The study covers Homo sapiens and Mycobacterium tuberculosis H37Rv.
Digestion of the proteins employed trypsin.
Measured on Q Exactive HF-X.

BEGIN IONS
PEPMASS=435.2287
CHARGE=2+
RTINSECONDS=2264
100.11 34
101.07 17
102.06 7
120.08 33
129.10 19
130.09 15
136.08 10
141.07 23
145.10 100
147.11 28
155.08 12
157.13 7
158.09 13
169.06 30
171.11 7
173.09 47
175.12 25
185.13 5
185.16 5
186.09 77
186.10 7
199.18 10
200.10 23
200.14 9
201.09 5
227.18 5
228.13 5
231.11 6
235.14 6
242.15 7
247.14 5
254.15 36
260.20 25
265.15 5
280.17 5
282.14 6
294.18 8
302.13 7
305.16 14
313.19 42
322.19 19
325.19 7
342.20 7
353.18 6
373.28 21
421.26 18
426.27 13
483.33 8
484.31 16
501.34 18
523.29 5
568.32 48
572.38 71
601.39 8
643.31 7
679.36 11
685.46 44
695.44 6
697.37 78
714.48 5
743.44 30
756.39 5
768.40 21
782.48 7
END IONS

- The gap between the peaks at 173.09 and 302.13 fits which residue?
  Subtraction gives 129.04, which matches the residue mass of glutamate (E) (129.04).

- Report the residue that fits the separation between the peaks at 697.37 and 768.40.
  The two peaks differ by 71.03; this matches alanine (A), residue mass 71.04.

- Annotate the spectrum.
  y1 = 175.12, y2 = 322.19, y3 = 421.26, y4 = 568.32, y5 = 697.37, y6 = 768.40, b2 = 173.09, b3 = 302.13, y1-NH3 = 158.09, y2-NH3 = 305.16, y5-H2O = 679.36, b2-H2O = 155.08, a2 = 145.10, imm E = 102.06, imm F = 120.08

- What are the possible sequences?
  TAEFVFR, probability 99%

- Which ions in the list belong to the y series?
  y1, y2, y3, y4, y5 and y6.